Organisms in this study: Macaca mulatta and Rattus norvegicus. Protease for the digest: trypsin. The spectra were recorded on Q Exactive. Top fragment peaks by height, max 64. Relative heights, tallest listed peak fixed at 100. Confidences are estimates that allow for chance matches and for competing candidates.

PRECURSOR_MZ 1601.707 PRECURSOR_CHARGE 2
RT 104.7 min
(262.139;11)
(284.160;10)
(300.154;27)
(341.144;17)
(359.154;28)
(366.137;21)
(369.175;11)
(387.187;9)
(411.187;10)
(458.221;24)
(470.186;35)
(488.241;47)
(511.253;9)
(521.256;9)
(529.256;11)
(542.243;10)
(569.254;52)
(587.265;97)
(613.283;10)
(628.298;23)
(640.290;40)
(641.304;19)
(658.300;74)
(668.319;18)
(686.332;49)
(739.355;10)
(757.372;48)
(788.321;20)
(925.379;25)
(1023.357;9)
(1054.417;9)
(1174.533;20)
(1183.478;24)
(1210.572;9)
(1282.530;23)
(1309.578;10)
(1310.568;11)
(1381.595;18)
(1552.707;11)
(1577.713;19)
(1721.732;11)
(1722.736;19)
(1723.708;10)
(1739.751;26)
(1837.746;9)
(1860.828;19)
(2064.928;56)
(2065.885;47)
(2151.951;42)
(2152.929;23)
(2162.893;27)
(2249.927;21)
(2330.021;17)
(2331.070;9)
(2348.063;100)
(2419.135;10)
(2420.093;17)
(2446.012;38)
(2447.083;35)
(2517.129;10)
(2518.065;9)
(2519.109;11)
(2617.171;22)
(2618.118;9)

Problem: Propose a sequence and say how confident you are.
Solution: VSAEAEVAPVSPEVTQEVVEEHC(+57.02)AS(+79.97)PEDK (confidence 99%)

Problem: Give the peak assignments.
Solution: 262.139 y2 | 284.160 int(PVS) | 300.154 int(AEV) | 341.144 int(TQE-H2O) | 359.154 int(TQE) | 369.175 b4-H2O | 387.187 b4 | 458.221 b5 | 488.241 y4 | 569.254 b6-H2O | 587.265 b6 | 628.298 y6-H3PO4 | 668.319 b7-H2O | 686.332 b7 | 739.355 b8-H2O | 757.372 b8 | 788.321 y7-H3PO4 | 925.379 y8-H3PO4 | 1023.357 y8 | 1054.417 y9-H3PO4 | 1174.533 y21-H3PO4 2+ | 1183.478 y10-H3PO4 | 1282.530 y11-H3PO4 | 1381.595 y12-H3PO4 | 1552.707 prec-H3PO4 2+ | 1739.751 y15-H3PO4 | 1837.746 y15 | 2064.928 y18-H3PO4 | 2151.951 y19-H3PO4 | 2162.893 y18 | 2249.927 y19 | 2348.063 y21-H3PO4 | 2419.135 y22-H3PO4 | 2446.012 y21 | 2617.171 b25-H3PO4

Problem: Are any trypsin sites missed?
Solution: No missed sites.

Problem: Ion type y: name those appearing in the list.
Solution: y2, y4, y8, y15, y18, y19 and y21.

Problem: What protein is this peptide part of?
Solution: Microtubule-associated protein 1B (EGK_16567, G7MU92, Macaca mulatta), residues 1288 to 1316 (not unique: other genes encoding it, 1).